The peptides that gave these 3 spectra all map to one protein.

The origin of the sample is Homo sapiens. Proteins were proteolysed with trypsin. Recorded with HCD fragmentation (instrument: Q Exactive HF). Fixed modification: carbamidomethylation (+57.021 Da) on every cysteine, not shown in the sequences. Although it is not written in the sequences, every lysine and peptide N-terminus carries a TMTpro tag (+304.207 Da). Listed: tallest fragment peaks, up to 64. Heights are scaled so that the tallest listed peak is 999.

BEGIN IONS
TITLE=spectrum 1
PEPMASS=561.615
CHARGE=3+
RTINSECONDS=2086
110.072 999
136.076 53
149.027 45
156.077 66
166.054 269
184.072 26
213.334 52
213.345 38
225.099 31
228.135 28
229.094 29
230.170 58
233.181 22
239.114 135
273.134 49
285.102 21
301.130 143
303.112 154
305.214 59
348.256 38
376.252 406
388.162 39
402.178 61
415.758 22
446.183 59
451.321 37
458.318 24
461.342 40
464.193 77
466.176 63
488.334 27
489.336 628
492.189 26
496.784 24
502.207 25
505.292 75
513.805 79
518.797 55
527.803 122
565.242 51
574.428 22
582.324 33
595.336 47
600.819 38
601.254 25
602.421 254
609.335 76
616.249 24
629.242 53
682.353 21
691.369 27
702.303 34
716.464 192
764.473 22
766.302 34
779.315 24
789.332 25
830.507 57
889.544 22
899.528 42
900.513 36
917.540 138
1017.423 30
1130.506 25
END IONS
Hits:
1) ALLNNSHYYHM(+15.99) (near certain)
Annotation: y1 (166.054); y2 (303.112); y3 (466.176); y4 (629.242); y5 (766.302); b1 (376.252); b2 (489.336); b3 (602.421); b4 (716.464); b5 (830.507); b6 (917.540); b7++ (527.803); b8++ (609.335); y2-CH4SO (239.114); y2-H2O (285.102); y3-CH4SO (402.178); y4-CH4SO (565.242); y5-CH4SO (702.303); y6-CH4SO (789.332); y8-CH4SO (1017.423); y9-CH4SO (1130.506); b6-H2O (899.528); b6-NH3 (900.513); b7-H2O++ (518.797); b8-NH3++ (600.819); b9-NH3++ (682.353); a1 (348.256); a2 (461.342); a3 (574.428); a6 (889.544); SH internal (225.099); LN internal (228.135); NN internal (229.094); HY-CO internal (273.134); HY internal (301.130); SHY internal (388.162); HYY internal (464.193); NSHY internal (502.207); HYYH internal (601.254); imm. H (110.072); imm. Y (136.076); cleaved tag (305.214)

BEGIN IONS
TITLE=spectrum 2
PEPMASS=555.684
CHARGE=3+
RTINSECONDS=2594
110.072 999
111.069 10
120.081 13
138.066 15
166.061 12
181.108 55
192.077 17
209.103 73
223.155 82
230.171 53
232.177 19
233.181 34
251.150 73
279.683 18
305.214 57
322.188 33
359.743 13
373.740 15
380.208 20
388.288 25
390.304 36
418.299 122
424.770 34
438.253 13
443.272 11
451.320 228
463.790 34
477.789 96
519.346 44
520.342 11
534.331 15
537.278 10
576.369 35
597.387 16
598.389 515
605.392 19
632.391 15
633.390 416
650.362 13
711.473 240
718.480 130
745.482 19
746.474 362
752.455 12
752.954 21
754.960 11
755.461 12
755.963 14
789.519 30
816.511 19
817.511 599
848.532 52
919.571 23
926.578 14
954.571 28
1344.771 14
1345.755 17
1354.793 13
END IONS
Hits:
1) LTGGIAHLFK (near certain)
Annotation: y1 (451.320); y2 (598.389); y3 (711.473); y4 (848.532); y4++ (424.770); y5 (919.571); b1 (418.299); b2 (519.346); b3 (576.369); b4 (633.390); b5 (746.474); b6 (817.511); b7 (954.571); b7++ (477.789); b8++ (534.331); a1 (390.304); a4 (605.392); a5 (718.480); a6 (789.519); a7 (926.578); AH-CO internal (181.108); AH internal (209.103); HL-CO internal (223.155); HL internal (251.150); IAH internal (322.188); imm. H (110.072); imm. F (120.081); cleaved tag (305.214)

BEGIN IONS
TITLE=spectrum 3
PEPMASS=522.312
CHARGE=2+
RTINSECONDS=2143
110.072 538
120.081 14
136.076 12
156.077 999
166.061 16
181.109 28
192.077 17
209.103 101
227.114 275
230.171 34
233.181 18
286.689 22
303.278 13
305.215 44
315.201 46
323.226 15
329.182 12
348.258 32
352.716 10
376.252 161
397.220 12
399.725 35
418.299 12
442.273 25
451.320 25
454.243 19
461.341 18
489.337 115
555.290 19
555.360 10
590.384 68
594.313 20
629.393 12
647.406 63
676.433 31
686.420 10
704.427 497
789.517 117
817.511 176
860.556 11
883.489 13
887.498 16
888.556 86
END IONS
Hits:
1) ALTGGIAH (near certain)
Annotation: y1 (156.077); y2 (227.114); y4 (397.220); y5 (454.243); y6 (555.290); b1 (376.252); b2 (489.337); b3 (590.384); b4 (647.406); b5 (704.427); b6 (817.511); b7 (888.556); y2-H2O (209.103); b4-H2O (629.393); b5-H2O (686.420); a1 (348.258); a2 (461.341); a5 (676.433); a6 (789.517); a7 (860.556); LTGG internal (329.182); imm. H (110.072); cleaved tag (305.215)

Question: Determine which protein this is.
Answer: Dihydrolipoyl dehydrogenase, mitochondrial (DLD, P09622).

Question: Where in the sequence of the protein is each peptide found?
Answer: ALLNNSHYYHM (90-100), ALTGGIAH (133-140), LTGGIAHLFK (134-143).

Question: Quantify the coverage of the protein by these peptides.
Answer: 22 of 509 residues, which is 4%.